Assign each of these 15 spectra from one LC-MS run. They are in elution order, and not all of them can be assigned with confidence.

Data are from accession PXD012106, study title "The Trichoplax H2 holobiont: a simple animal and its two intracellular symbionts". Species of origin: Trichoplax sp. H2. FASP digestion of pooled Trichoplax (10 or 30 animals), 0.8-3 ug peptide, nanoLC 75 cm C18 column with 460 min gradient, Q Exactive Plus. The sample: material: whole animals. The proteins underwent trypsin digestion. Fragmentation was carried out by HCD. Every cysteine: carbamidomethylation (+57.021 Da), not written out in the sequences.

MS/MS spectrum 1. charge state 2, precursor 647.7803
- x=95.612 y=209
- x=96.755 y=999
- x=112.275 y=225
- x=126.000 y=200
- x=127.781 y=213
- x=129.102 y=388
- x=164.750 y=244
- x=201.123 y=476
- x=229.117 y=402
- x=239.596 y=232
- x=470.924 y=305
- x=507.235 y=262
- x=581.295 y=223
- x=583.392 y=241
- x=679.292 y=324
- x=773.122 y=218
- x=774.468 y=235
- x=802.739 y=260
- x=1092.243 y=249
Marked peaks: 507.235 (y5) | 679.292 (y7) | 229.117 (b2) | 129.102 (y1-18) | 201.123 (a2)
Top candidate: VENSWGDSSGEK
Conf.: highly likely
Formula: C53H79N15O23; Share of listed intensity explained: 31%; Backbone bonds with an ion: 3 of 11; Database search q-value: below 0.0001; Order not fixed by the main ion series: V1-E2, N3-W5, G6-D7, S8-K12

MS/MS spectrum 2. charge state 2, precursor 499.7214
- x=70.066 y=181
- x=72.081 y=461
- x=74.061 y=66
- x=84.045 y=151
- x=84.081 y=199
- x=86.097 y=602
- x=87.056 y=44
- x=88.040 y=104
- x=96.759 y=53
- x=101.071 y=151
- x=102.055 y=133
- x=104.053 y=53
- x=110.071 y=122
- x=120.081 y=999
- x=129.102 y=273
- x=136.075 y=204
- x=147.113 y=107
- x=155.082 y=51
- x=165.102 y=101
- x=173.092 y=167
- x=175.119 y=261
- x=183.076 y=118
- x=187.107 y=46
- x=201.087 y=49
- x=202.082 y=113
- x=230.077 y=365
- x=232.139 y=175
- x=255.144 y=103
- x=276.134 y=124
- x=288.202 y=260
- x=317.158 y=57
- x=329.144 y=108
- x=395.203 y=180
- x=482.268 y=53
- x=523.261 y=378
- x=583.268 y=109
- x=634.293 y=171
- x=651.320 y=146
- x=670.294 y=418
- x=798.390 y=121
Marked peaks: 175.119 (y1) | 583.268 (y4) | 670.294 (y5) | 230.077 (b2) | 329.144 (b3) | 87.056 (a1) | 202.082 (a2) | 72.081 (imm V) | 74.061 (imm T) | 88.040 (imm D) | 120.081 (imm F)
Top candidate: NDVSFTCR
Conf.: almost certain
Formula: C40H63N13O15S; Share of listed intensity explained: 40%; Backbone bonds with an ion: 4 of 7; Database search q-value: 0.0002; Order not fixed by the main ion series: N1-D2, F5-C7
Probably co-isolated: EAFQQYGR [z=2] - 201.087 (b2) | 232.139 (y2) | 395.203 (y3) | 523.261 (y4) | 651.320 (y5) | 798.390 (y6)

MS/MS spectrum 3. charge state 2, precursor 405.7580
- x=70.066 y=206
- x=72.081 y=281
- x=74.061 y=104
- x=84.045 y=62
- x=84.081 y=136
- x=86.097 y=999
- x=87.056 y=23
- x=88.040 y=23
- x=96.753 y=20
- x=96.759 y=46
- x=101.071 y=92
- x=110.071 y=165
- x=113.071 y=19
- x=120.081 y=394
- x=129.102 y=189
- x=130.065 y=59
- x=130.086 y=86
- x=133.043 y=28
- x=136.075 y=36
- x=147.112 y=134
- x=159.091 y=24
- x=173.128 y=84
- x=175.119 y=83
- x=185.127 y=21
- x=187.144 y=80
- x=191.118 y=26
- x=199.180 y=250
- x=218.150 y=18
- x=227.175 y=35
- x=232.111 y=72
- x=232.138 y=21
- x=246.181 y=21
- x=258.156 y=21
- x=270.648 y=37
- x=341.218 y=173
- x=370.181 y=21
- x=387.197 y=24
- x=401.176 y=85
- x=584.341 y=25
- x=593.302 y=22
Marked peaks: 147.112 (y1) | 341.218 (y3) | 584.341 (y6) | 227.175 (b2) | 129.102 (y1-18) | 130.086 (y1-17) | 199.180 (a2) | 185.127 (IA internal) | 70.066 (imm P) | 74.061 (imm T) | 84.081 (imm K-17) | 86.097 (imm L/I)
Top candidate: IIAATPPK
Conf.: more likely than not

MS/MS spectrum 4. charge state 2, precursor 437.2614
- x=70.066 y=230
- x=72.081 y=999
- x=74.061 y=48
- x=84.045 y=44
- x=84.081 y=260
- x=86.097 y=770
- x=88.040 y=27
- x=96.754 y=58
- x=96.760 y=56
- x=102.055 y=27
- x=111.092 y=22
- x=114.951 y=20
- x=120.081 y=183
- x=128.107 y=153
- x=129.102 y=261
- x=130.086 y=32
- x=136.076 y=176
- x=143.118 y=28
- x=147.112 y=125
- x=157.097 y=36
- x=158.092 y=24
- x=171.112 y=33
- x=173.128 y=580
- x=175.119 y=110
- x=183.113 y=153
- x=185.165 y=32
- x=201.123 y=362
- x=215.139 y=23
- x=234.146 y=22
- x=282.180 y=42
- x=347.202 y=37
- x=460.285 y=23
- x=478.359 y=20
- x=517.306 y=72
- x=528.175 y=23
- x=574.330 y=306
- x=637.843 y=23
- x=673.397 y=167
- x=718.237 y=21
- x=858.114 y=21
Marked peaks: 175.119 (y1) | 347.202 (y3) | 460.285 (y4) | 517.306 (y5) | 574.330 (y6) | 673.397 (y7) | 201.123 (b2) | 158.092 (y1-17) | 183.113 (b2-18) | 282.180 (b3-18) | 173.128 (a2) | 129.102 (VG-28 internal) | 143.118 (GI-28 internal) | 157.097 (VG internal) | 171.112 (GI internal) | 72.081 (imm V) | 74.061 (imm T) | 86.097 (imm L/I)
Top candidate: VTVGGIATR
Conf.: almost certain
Formula: C37H68N12O12; Share of listed intensity explained: 72%; Backbone bonds with an ion: 6 of 8; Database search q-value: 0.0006; Order not fixed by the main ion series: V1-T2, A7-T8

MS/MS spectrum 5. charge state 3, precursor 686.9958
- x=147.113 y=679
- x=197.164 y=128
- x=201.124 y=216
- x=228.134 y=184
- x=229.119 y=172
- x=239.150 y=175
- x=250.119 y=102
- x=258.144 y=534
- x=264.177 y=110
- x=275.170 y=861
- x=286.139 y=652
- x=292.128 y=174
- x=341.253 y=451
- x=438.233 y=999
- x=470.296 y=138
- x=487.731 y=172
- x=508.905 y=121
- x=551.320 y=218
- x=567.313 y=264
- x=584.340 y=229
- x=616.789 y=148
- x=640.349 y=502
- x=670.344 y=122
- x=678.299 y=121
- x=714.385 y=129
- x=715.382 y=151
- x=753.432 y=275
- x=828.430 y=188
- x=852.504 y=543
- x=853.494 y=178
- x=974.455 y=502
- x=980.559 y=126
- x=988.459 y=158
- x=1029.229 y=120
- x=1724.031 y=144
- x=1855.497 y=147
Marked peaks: 147.113 (y1) | 275.170 (y2) | 438.233 (y3) | 551.320 (y4) | 714.385 (y5) | 828.430 (y6) | 988.459 (y7) | 341.253 (b3) | 470.296 (b4) | 584.340 (b5) | 715.382 (b6) | 258.144 (y2-17) | 567.313 (b5-17) | 292.128 (YQ internal)
Top candidate: KVIENMQNNCNYIYQK
Conf.: almost certain
Formula: C88H139N25O28S2; Share of listed intensity explained: 51%; Backbone bonds with an ion: 11 of 15; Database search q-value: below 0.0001; Order not fixed by the main ion series: K1-I3, Q7-N9

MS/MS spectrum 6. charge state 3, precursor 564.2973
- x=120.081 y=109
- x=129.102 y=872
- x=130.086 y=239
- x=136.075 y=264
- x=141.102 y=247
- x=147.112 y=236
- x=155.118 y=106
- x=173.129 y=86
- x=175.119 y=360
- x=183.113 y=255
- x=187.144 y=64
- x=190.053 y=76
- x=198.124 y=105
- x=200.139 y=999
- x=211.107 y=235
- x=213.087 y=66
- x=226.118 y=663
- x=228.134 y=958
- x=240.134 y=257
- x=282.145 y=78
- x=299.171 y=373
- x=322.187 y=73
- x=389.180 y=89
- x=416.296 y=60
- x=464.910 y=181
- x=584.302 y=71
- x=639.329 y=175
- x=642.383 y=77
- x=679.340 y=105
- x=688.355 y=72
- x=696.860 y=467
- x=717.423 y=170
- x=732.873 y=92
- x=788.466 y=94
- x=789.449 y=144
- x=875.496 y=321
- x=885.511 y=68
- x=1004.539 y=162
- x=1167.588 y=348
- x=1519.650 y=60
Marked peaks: 175.119 (y1) | 416.296 (y3) | 717.423 (y6) | 788.466 (y7) | 875.496 (y8) | 1004.539 (y9) | 1167.588 (y10) | 584.302 (y10(2+)) | 696.860 (y12(2+)) | 464.910 (y12(3+)) | 228.134 (b2) | 299.171 (b3) | 639.329 (y11-18(2+)) | 688.355 (y12-17(2+)) | 211.107 (b2-17) | 282.145 (b3-17) | 200.139 (a2) | 198.124 (PQ-28 internal) | 226.118 (PQ internal) | 389.180 (PQY internal) | 136.075 (imm Y)
Top candidate: NLAPQYESAATELKR
Conf.: almost certain
Formula: C73H119N21O25; Share of listed intensity explained: 66%; Backbone bonds with an ion: 9 of 14; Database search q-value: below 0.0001; Order not fixed by the main ion series: N1-L2, P4-Q5, A10-E12, L13-K14

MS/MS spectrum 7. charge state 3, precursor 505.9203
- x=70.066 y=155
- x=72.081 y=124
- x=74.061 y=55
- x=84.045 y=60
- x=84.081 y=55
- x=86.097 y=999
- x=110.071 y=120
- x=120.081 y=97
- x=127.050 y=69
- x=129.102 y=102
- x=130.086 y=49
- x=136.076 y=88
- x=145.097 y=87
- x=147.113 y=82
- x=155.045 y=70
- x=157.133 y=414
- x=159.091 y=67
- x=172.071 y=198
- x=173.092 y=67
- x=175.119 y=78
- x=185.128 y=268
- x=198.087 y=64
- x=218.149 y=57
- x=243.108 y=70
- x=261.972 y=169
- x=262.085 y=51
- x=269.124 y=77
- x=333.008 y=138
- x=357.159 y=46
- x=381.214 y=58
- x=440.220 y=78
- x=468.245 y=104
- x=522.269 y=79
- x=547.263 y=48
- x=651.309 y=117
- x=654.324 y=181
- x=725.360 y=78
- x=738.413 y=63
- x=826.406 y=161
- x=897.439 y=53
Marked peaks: 175.119 (y1) | 547.263 (b4) | 70.066 (imm P) | 72.081 (imm V) | 74.061 (imm T) | 84.045 (imm Q-17) | 120.081 (imm F)
Top candidate: RQDFVADPTDVPR
Conf.: about even
Probably co-isolated: LATAWSYAK [z=2] - 147.113 (y1) | 185.128 (b2) | 218.149 (y2) | 381.214 (y3) | 468.245 (y4) | 654.324 (y5) | 725.360 (y6) | 826.406 (y7)

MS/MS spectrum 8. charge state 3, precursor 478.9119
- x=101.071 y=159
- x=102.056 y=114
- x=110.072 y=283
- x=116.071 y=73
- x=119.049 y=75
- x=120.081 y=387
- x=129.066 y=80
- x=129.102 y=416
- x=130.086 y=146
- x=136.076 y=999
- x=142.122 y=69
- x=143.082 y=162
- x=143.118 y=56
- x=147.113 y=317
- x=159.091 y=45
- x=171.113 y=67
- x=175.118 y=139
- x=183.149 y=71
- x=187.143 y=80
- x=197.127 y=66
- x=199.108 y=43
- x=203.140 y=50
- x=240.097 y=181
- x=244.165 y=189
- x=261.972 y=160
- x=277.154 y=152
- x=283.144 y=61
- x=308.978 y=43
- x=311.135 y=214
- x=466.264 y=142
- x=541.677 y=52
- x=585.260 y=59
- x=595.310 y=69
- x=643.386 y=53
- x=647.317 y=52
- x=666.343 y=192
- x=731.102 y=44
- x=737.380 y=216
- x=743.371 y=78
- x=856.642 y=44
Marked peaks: 147.113 (y1) | 466.264 (y4) | 595.310 (y5) | 666.343 (y6) | 737.380 (y7) | 585.260 (b5) | 129.102 (y1-18) | 130.086 (y1-17) | 240.097 (b2-18) | 311.135 (b3-18) | 102.056 (a1) | 143.082 (AA internal) | 101.071 (imm Q) | 136.076 (imm Y)
Top candidate: EQAQQLAAEYGVK
Conf.: almost certain
Formula: C62H99N17O22; Share of listed intensity explained: 57%; Backbone bonds with an ion: 6 of 12; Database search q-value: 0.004; Order not fixed by the main ion series: E1-Q5, Y10-V12

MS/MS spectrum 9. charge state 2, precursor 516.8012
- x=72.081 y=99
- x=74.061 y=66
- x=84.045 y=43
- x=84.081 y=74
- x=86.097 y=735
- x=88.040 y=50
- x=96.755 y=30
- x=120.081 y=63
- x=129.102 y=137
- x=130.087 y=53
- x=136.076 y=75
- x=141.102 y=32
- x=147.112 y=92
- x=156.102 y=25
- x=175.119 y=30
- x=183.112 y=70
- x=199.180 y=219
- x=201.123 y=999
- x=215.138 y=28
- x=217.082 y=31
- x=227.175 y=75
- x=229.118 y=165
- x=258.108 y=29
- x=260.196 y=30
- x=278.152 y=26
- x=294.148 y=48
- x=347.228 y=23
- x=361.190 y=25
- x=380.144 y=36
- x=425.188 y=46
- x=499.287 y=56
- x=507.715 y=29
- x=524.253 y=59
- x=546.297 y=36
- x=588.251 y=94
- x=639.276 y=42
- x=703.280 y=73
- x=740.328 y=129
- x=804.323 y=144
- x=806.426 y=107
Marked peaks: 147.112 (y1) | 347.228 (y3) | 806.426 (y8) | 227.175 (b2) | 129.102 (y1-18) | 130.087 (y1-17) | 199.180 (a2) | 84.081 (imm K-17) | 86.097 (imm L/I) | 88.040 (imm D)
Top candidate: LLSSGLDLSK
Conf.: highly likely
Formula: C45H81N11O16; Share of listed intensity explained: 37%; Backbone bonds with an ion: 3 of 9; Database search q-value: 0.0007; Order not fixed by the main ion series: S3-D7, L8-S9
Probably co-isolated: DLTDYMM(+15.99)K [z=2] - 229.118 (b2) | 294.148 (y2) | 425.188 (y3) | 588.251 (y4) | 703.280 (y5) | 804.323 (y6)

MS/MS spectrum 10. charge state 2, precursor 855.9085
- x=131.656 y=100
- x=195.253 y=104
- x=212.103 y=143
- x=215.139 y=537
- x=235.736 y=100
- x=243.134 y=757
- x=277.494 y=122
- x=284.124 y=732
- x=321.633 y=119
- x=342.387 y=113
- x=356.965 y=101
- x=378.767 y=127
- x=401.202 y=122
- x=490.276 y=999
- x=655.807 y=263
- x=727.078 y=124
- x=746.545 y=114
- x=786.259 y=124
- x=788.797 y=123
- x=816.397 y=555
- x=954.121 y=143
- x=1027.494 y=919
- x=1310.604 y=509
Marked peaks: 490.276 (y4) | 816.397 (y7) | 1027.494 (y9) | 1310.604 (y12) | 655.807 (y12(2+)) | 243.134 (b2) | 401.202 (b4) | 215.139 (a2) | 212.103 (PN internal) | 284.124 (PAD internal)
Top candidate: IEGTPADPNPNDPFAR
Conf.: highly likely
Formula: C74H111N21O26; Share of listed intensity explained: 79%; Backbone bonds with an ion: 5 of 15; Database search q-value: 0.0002; Order not fixed by the main ion series: I1-E2, G3-T4, P5-D7, P8-N9, P10-D12, P13-R16

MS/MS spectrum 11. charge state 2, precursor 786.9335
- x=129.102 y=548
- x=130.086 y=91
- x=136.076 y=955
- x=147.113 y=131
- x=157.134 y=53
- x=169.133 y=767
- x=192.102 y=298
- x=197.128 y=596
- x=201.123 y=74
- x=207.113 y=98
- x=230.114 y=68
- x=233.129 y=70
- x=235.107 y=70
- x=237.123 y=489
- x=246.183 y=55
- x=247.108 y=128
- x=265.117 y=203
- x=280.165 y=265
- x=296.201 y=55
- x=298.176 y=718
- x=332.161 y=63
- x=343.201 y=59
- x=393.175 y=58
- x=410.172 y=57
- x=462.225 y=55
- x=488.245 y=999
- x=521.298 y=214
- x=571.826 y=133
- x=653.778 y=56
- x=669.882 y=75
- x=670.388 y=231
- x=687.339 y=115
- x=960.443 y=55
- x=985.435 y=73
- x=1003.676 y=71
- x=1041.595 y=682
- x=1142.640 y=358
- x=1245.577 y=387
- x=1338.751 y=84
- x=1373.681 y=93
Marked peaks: 147.113 (y1) | 246.183 (y2) | 1041.595 (y9) | 521.298 (y9(2+)) | 1142.640 (y10) | 571.826 (y10(2+)) | 1338.751 (y12) | 669.882 (y12(2+)) | 235.107 (b2) | 332.161 (b3) | 129.102 (y1-18) | 130.086 (y1-17) | 207.113 (a2) | 280.165 (PVT-18 internal) | 298.176 (PVT internal) | 136.076 (imm Y)
Top candidate: YAPVTPQLQDTLVK
Conf.: highly likely
Formula: C72H117N17O22; Share of listed intensity explained: 47%; Backbone bonds with an ion: 6 of 13; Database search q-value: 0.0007; Order not fixed by the main ion series: Y1-A2, P6-L12

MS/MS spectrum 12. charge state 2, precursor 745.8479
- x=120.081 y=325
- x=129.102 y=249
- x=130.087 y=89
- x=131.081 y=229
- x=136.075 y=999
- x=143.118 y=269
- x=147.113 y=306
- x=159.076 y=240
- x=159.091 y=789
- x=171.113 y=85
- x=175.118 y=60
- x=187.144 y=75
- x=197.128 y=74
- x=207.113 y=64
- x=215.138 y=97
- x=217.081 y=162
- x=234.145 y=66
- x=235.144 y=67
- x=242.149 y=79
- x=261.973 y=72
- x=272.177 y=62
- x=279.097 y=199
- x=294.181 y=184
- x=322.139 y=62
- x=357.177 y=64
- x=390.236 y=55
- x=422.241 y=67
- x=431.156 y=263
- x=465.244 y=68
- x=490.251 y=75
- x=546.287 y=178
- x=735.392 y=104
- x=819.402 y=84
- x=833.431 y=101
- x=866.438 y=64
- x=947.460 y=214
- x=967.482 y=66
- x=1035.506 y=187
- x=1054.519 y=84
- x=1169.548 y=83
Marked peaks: 147.113 (y1) | 294.181 (y2) | 422.241 (y3) | 866.438 (y7) | 967.482 (y8) | 1054.519 (y9) | 1169.548 (y10) | 159.076 (b2) | 322.139 (b3) | 129.102 (y1-18) | 130.087 (y1-17) | 131.081 (a2) | 242.149 (LQ internal) | 279.097 (YD internal) | 120.081 (imm F) | 136.075 (imm Y)
Top candidate: SAYDSTMEALQFK
Conf.: almost certain
Formula: C65H99N15O23S; Share of listed intensity explained: 50%; Backbone bonds with an ion: 8 of 12; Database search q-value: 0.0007; Order not fixed by the main ion series: S1-A2, M7-L10

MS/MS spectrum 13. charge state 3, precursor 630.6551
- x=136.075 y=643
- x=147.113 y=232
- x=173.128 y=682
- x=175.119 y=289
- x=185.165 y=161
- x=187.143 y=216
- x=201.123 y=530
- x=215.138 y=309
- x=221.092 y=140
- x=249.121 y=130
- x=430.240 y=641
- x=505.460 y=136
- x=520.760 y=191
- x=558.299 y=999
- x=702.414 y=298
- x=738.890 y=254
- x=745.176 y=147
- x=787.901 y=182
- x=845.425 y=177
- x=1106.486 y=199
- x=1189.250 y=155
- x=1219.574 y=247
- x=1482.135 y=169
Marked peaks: 175.119 (y1) | 430.240 (y4) | 558.299 (y5) | 787.901 (y13(2+)) | 845.425 (y14(2+)) | 201.123 (b2) | 1106.486 (b9) | 1219.574 (b10) | 173.128 (a2)
Top candidate: SLDGWRDEFLIQASPR
Conf.: highly likely
Formula: C84H128N24O26; Share of listed intensity explained: 55%; Backbone bonds with an ion: 7 of 15; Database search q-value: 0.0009; Order not fixed by the main ion series: S1-L2, G4-F9, A13-P15

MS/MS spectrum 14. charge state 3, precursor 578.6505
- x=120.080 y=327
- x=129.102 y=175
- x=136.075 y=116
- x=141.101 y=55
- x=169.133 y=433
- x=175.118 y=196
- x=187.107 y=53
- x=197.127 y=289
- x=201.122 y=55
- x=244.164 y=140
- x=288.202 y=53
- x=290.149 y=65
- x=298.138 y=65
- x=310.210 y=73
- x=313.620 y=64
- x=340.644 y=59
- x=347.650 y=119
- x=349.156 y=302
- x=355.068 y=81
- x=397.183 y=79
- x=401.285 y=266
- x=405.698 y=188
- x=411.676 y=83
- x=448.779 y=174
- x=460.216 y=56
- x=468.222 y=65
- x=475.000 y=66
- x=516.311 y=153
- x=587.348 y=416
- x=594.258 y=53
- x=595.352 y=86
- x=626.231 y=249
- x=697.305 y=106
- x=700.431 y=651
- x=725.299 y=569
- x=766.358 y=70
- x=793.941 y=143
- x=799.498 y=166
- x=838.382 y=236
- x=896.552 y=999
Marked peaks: 175.118 (y1) | 288.202 (y2) | 401.285 (y3) | 516.311 (y4) | 587.348 (y5) | 700.431 (y6) | 799.498 (y7) | 896.552 (y8) | 448.779 (y8(2+)) | 626.231 (b5) | 313.620 (b5(2+)) | 725.299 (b6) | 838.382 (b7) | 468.222 (b8(2+)) | 697.305 (a6) | 169.133 (PV-28 internal) | 197.127 (PV internal) | 310.210 (VIP internal)
Top candidate: MNEHNVIPVLADILR
Conf.: almost certain
Formula: C76H128N22O22S; Share of listed intensity explained: 68%; Backbone bonds with an ion: 10 of 14; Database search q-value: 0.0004; Order not fixed by the main ion series: M1-N5

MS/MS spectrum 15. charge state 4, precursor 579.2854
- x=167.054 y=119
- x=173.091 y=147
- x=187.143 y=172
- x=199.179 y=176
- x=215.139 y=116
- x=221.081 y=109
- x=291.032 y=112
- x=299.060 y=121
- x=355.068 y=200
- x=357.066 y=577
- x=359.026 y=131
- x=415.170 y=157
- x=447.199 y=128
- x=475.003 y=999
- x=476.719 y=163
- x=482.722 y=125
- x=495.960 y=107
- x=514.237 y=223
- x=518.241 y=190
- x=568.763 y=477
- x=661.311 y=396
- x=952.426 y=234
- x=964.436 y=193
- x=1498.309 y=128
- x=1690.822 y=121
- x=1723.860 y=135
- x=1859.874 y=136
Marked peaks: 447.199 (y7(2+)) | 964.436 (y8) | 482.722 (y8(2+)) | 518.241 (y9(2+)) | 568.763 (y10(2+)) | 415.170 (b3) | 514.237 (b4) | 661.311 (b5) | 952.426 (b7) | 476.719 (b7(2+))
Top candidate: NYHVFYQILTAADDQMKEK
Conf.: highly likely
Formula: C104H156N26O32S; Share of listed intensity explained: 39%; Backbone bonds with an ion: 8 of 18; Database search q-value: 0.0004; Order not fixed by the main ion series: N1-H3, Y6-Q7, D13-K19